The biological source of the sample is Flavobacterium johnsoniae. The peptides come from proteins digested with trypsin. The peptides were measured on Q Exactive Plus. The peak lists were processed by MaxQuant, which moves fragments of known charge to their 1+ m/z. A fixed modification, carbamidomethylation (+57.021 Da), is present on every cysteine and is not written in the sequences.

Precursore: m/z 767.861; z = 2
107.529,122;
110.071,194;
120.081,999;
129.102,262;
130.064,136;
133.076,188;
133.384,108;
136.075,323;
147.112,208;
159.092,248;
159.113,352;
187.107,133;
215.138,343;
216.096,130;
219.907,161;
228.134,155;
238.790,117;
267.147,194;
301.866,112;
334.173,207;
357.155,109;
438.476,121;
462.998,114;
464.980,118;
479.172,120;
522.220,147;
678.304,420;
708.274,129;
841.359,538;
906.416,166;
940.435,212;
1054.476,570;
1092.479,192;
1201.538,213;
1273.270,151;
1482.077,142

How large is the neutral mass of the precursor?
1533.707 Da, where the mass equals 2 times (m/z − 1.00728).

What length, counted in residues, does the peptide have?
Number of residues: 13.

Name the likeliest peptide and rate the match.
SVFFNVYSQSDNK - 0.99

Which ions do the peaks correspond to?
imm F = 120.08, y1-H2O = 129.10, imm Y = 136.08, y1 = 147.11, a2 = 159.11, b2 = 187.11, internal SQ = 216.10, b3 = 334.17, y6 = 678.30, y7 = 841.36, y8 = 940.44, y9 = 1054.48, y10 = 1201.54

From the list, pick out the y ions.
y1, y6, y7, y8, y9 and y10.